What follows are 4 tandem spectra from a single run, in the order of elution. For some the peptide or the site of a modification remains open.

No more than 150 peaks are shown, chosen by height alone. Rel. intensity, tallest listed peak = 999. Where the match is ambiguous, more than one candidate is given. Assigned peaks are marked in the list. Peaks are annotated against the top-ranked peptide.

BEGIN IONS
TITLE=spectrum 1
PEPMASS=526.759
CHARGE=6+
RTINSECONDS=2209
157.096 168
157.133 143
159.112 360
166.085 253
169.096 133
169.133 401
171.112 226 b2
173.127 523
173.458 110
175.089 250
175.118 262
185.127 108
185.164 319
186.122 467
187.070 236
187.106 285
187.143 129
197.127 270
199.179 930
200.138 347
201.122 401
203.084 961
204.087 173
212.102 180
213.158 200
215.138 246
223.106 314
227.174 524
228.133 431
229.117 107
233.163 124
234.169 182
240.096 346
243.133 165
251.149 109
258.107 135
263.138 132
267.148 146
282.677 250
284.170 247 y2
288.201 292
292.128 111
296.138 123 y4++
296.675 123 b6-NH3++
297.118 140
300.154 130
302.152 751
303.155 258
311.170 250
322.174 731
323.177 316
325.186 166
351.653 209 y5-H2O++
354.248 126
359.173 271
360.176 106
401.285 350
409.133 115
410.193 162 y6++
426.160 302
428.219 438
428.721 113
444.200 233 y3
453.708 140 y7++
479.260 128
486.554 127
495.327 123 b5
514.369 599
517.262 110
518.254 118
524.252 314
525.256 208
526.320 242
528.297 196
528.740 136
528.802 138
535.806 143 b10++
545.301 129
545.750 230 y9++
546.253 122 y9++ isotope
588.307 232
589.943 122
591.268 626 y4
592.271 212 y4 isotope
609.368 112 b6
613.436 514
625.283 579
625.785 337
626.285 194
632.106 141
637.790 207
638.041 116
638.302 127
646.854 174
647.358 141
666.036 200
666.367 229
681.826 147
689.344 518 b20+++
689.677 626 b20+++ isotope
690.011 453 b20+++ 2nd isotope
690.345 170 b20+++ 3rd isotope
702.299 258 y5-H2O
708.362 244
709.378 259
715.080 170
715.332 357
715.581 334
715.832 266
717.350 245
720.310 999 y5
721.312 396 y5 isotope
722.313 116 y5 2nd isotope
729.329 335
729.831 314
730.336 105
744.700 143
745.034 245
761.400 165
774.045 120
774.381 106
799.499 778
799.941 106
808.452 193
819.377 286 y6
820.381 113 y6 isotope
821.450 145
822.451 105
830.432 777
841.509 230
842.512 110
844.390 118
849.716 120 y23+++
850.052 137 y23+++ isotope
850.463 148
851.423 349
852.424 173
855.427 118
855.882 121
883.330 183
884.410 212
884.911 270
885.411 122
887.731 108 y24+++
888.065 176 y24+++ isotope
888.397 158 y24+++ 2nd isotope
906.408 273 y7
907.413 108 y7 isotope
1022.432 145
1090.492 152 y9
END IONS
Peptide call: LGKPVNPNLHVGIC[+57.0215]GEHGGD[+14.0157]PSSVEFC[+57.0215]HK
Estimated probability: 25%
Lower-ranked matches: LGKPVNPNLHVGIC[+57.0215]GE[+14.0157]HGGDPSSVEFC[+57.0215]HK [10%]; anything else [65%]

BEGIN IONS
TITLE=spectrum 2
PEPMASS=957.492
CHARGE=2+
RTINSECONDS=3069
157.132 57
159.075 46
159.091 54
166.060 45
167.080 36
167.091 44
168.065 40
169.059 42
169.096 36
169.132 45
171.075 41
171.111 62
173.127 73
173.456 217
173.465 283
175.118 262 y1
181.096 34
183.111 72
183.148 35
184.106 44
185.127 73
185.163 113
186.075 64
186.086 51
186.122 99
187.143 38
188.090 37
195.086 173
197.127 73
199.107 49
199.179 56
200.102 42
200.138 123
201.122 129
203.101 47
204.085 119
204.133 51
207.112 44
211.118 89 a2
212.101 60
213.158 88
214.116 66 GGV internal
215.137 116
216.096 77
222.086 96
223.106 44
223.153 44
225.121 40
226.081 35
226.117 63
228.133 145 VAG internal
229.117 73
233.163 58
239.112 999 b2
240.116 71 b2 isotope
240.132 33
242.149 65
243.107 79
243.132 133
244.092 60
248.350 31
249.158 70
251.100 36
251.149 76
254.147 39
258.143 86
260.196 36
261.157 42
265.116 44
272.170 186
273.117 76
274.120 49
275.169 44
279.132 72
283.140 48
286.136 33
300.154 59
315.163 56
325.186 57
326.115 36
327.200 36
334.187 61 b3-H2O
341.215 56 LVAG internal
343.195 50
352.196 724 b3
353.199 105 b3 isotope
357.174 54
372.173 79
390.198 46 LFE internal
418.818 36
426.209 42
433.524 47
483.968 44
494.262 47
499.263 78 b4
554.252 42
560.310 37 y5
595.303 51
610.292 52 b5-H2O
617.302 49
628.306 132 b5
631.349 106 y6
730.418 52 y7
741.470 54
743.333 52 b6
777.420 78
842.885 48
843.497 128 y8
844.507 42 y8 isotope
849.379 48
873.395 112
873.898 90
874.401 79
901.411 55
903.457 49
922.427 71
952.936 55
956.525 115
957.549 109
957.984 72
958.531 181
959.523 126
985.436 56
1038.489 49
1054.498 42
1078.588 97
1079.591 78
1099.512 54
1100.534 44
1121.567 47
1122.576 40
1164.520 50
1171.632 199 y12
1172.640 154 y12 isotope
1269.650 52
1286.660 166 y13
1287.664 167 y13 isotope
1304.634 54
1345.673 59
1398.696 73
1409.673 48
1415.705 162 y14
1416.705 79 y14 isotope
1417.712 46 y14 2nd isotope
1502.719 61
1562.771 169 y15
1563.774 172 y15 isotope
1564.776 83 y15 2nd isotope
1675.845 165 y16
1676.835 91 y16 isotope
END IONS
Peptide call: THLFEN[+0.9840]GGVDLVAGQTVR
Estimated probability: 99%
Lower-ranked matches: nothing close
Intensity explained: 39%

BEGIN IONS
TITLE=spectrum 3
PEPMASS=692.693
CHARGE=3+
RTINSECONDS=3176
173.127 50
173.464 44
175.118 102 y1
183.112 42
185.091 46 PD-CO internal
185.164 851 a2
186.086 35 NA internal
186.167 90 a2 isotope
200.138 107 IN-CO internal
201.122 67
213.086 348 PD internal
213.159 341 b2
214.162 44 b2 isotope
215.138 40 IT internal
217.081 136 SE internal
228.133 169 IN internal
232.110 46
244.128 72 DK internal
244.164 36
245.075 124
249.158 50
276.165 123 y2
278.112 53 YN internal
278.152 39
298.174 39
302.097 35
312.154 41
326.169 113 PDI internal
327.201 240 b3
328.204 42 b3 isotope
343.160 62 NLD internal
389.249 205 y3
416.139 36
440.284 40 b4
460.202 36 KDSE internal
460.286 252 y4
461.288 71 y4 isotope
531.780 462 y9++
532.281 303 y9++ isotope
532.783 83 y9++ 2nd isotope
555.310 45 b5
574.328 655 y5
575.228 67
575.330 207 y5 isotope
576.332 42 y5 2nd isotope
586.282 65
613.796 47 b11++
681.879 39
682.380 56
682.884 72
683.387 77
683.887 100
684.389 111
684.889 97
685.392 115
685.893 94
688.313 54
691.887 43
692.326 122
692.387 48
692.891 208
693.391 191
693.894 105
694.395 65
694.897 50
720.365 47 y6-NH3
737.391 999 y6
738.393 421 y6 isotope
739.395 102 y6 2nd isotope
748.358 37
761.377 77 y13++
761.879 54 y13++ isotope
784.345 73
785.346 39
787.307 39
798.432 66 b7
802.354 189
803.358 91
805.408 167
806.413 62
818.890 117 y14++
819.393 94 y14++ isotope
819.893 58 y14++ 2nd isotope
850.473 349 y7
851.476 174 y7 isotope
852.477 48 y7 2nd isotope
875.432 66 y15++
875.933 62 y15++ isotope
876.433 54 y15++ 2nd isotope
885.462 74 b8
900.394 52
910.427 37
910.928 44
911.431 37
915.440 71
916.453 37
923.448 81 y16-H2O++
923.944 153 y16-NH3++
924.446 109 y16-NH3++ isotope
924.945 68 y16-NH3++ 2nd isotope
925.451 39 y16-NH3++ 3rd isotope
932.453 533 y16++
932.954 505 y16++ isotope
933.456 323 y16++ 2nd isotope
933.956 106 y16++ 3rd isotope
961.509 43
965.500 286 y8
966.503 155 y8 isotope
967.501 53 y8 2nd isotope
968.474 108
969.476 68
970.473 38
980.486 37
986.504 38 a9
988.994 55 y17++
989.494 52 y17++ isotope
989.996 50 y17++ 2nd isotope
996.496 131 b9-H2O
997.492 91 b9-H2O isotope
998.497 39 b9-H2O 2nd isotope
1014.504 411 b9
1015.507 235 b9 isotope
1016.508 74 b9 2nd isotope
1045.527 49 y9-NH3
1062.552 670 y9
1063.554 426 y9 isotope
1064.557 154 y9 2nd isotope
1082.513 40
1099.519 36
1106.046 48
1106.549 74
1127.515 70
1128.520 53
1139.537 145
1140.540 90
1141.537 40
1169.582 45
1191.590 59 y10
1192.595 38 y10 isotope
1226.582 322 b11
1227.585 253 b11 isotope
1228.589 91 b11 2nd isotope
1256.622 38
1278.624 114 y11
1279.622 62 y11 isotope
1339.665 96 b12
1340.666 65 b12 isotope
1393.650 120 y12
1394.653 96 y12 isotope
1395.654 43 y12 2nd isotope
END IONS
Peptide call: VINLDKDSEPDIYNAITR
Estimated probability: 75%
Lower-ranked matches: anything else [25%]

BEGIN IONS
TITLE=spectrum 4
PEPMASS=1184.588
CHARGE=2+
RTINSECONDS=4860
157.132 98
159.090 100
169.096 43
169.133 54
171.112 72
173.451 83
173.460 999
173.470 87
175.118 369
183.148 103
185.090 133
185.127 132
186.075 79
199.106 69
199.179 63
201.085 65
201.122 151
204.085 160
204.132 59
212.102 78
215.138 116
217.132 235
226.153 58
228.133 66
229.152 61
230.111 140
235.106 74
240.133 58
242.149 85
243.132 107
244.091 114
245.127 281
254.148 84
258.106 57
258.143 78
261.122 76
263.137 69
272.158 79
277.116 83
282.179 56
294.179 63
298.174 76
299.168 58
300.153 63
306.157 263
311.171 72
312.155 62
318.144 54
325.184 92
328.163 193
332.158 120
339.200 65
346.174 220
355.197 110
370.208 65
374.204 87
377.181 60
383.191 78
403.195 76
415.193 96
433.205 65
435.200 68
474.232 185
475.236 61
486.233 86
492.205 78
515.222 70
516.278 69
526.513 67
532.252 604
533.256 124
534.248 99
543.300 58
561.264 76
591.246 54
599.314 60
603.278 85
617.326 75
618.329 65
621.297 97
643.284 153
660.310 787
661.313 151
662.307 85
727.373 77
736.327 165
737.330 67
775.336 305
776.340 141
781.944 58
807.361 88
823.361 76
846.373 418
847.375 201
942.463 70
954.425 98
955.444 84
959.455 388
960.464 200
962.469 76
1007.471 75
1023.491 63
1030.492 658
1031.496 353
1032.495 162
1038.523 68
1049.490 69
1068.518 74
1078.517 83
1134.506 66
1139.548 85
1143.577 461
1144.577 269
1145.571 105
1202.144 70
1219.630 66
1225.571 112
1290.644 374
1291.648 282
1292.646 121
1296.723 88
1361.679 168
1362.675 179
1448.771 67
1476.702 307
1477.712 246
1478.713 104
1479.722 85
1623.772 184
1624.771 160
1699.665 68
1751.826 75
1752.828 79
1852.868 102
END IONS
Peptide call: no reliable match

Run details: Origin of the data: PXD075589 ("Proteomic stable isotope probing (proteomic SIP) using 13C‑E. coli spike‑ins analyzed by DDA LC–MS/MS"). Proteins were digested with trypsin. These are HCD spectra acquired on Orbitrap Fusion.